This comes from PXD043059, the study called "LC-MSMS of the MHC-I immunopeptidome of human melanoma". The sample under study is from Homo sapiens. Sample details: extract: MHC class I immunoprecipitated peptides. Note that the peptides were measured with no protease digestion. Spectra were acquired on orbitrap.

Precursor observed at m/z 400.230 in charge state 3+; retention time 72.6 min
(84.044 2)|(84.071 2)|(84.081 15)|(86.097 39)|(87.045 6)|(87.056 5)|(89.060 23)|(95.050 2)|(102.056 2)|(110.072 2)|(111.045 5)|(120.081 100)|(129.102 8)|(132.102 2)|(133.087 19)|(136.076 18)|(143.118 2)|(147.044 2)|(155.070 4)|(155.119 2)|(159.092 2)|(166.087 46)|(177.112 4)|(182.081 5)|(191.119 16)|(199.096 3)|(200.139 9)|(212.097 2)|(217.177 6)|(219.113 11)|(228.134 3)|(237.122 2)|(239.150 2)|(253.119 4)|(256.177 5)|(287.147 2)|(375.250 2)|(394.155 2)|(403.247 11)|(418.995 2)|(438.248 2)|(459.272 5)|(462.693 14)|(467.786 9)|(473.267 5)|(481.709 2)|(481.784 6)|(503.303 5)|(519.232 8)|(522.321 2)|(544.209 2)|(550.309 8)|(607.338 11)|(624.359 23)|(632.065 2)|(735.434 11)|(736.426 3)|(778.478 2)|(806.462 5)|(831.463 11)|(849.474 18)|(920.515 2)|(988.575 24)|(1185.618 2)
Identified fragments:
m/z 120.081: imm(F)
m/z 166.087: y1
m/z 86.097: imm(L/I)
m/z 849.474: b7
m/z 84.081: imm(K-NH3)
m/z 219.113: y2-H2O
m/z 735.434: b6
m/z 607.338: b5
m/z 831.463: b7-H2O
m/z 403.247: b3
m/z 200.139: int NL-CO
m/z 550.309: b4
m/z 481.784: b8(2+)
m/z 473.267: b8-NH3(2+)
m/z 87.056: imm(N)
m/z 256.177: b2
m/z 228.134: int NL
m/z 237.122: y2
m/z 239.150: b2-NH3
m/z 522.321: a4
m/z 375.250: a3
Possible sequences:
1. RVFFGKNLAF | 0.99
Theoretical neutral mass: 1197.6659 Da
Share of listed intensity explained: 55%
Cleavages seen: 8 of 9
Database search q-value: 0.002
Protein match: Activating signal cointegrator 1 complex subunit 3 (ASCC3, Q8N3C0)
Species: Homo sapiens
Observed mass: 1197.668 Da
Order not fixed by the main ion series: R1-V2